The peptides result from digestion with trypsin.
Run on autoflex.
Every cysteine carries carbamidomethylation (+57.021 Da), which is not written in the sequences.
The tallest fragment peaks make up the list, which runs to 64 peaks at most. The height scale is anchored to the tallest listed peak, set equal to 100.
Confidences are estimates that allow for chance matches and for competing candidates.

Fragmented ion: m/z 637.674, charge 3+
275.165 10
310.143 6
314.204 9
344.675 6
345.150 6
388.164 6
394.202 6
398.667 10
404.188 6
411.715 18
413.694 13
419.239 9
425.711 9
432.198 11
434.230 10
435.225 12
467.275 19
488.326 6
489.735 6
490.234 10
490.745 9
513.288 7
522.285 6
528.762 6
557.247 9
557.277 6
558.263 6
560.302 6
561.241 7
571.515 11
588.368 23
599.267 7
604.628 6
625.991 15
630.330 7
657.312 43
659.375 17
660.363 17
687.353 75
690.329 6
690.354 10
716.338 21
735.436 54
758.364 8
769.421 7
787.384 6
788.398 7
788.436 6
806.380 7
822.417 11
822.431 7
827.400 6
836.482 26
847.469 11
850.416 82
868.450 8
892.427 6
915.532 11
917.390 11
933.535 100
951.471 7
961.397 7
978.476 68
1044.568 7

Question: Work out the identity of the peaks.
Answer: 588.368: y5 | 735.436: y6 | 836.482: y7 | 933.535: y8 | 467.275: y8++ | 419.239: b3 | 630.330: b6 | 687.353: b7 | 850.416: b8 | 425.711: b8++ | 978.476: b9 | 489.735: b9++ | 915.532: y8-H2O | 1044.568: y9-NH3 | 822.417: a8 | 314.204: internal TLV | 560.302: internal PTFTL | 659.375: internal PTFTLV

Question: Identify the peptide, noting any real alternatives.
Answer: YVRPGGGYQPTFTLVQK, probability 99%